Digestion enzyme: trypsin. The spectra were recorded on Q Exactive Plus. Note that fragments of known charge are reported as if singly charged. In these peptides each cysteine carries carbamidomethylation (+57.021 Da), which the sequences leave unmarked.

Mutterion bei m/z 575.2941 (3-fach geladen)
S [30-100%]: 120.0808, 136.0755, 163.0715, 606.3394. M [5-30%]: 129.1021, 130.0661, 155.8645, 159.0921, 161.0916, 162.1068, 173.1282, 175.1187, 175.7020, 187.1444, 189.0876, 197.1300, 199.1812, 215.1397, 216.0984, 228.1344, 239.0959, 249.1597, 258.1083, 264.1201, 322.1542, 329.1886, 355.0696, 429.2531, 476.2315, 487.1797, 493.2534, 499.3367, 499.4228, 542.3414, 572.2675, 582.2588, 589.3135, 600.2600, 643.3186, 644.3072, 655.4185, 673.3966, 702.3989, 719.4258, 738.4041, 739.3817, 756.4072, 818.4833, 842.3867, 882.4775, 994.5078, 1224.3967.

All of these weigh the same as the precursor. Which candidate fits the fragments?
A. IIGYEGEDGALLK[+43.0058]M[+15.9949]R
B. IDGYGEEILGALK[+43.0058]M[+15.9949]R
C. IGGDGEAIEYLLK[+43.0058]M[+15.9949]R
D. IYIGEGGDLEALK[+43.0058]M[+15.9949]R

Result: C, IGGDGEAIEYLLK[+43.0058]M[+15.9949]R. Counting the matched b and y ions gives 5 for A, 4 for B, 9 for C and 4 for D.

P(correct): 90%
Assignments:
mz,ion
136.0755,Y immonium
175.1187,y1
228.1344,b3
258.1083,GEA internal
322.1542,y2
429.2531,y3-CH4SO
476.2315,y3-NH3
493.2534,y3
542.3414,y4-CH4SO
572.2675,a7
582.2588,b7-H2O
589.3135,y4-NH3
600.2600,b7
606.3394,y4
702.3989,y5-NH3
719.4258,y5
818.4833,y6-CH4SO
842.3867,b9
882.4775,y6
994.5078,y7-NH3